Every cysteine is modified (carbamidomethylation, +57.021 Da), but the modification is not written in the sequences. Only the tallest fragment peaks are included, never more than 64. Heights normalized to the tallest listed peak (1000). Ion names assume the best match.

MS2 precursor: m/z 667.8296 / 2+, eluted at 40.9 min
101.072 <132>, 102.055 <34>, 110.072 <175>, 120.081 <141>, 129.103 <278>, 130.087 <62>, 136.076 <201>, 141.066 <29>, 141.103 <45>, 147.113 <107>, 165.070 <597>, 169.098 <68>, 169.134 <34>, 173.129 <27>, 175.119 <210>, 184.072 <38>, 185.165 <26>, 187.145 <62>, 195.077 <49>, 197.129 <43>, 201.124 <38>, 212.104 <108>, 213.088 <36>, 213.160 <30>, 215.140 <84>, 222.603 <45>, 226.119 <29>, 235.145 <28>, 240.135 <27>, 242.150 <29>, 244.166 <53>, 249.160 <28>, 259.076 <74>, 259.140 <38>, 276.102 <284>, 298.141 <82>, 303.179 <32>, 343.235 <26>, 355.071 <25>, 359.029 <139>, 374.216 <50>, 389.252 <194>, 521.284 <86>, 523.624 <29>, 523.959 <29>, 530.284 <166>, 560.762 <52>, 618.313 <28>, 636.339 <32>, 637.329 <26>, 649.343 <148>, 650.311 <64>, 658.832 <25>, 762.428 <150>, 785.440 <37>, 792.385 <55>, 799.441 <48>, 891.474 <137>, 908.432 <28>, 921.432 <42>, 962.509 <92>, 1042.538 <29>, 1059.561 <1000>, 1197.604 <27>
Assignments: 175.119 is y1, 303.179 is y2, 374.216 is y3, 521.284 is y4, 649.343 is y5, 762.428 is y6, 891.474 is y7, 962.509 is y8, 1059.561 is y9, 530.284 is y9²⁺, 276.102 is b2, 1042.538 is y9-NH3, 212.104 is b2-CH4SO, 259.076 is b2-NH3, 658.832 is parent-H2O²⁺, 141.103 is int. PA-CO, 169.098 is int. PA, 226.119 is int. QP, 242.150 is int. IQ, 298.141 is int. PAE, 101.072 is imm(Q), 102.055 is imm(E), 120.081 is imm(F)
Candidate: M[Oxidation]QPAEIQFAQR
Confidence: 99%
Mods: oxidation on M1 | Elemental formula: C57H91N17O18S | Theoretical neutral mass: 1333.6449 Da | Bond coverage: 9 of 10 | Protein: Ribosomal RNA processing protein 1 homolog B (RRP1B, Q14684) | Protein positions: 5-15 | Order not fixed by the main ion series: M1-Q2

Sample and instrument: Taxonomy: Homo sapiens. Note that fragmentation was by HCD.